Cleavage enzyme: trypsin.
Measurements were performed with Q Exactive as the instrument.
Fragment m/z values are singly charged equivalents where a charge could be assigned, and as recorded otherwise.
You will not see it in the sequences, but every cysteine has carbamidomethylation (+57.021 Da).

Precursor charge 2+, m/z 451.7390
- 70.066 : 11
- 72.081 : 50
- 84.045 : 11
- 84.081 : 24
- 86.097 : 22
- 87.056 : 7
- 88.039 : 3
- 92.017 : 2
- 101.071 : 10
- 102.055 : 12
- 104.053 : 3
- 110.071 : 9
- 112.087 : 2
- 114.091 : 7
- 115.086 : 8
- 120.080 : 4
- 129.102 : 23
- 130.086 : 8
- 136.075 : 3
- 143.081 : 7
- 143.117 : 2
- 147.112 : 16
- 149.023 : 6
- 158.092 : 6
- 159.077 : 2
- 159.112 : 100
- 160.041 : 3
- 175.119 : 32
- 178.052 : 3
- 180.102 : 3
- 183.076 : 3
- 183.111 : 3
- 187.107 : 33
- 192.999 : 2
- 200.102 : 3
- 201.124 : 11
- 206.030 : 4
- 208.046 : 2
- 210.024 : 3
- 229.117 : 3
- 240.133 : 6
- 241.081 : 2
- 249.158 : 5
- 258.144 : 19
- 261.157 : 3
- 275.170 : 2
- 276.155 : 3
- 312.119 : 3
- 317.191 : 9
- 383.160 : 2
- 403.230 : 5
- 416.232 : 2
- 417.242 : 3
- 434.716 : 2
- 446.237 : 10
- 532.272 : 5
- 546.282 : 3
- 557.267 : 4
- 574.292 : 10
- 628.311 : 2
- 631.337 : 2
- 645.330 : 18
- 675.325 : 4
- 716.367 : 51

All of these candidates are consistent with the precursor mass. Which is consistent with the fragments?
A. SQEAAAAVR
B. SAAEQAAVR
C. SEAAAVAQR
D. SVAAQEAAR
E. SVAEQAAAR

It's D: SVAAQEAAR. Matched b and y ions: 1 for A, 2 for B, 1 for C, 8 for D and 6 for E.

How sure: 99%
Fragment assignments: 72.081 = immonium V, 84.045 = immonium E-H2O, 101.071 = immonium Q, 102.055 = immonium E, 112.087 = immonium R-NH3, 115.086 = internal AA-CO, 143.081 = internal AA, 158.092 = y1-NH3, 159.112 = a2, 175.119 = y1, 187.107 = b2, 200.102 = internal AQ, 240.133 = b3-H2O, 258.144 = b3, 317.191 = y3, 446.237 = y4, 557.267 = y5-NH3, 574.292 = y5, 645.330 = y6, 716.367 = y7